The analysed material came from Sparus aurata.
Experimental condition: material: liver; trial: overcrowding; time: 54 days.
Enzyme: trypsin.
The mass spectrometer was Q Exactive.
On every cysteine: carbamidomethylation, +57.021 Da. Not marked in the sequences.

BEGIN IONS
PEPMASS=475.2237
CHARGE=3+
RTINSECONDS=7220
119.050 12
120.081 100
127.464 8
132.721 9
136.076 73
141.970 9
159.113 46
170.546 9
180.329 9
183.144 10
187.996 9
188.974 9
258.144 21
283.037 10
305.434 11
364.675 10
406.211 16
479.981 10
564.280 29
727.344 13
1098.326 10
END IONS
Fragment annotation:
406.211,y3
564.280,y5
727.344,y6
258.144,y2-NH3
159.113,a2
120.081,imm F
136.076,imm Y
Plausible peptides:
* SVTDFFYSAMQK - 0.90
Elemental formula: C65H94N14O20S | Precursor error: +0.2 ppm | Matched intensity: 69% | Bond coverage: 3 of 11 | From protein: Cytochrome P450 3A (LOC115579252, A0A671TVE8) | Residues: 244-255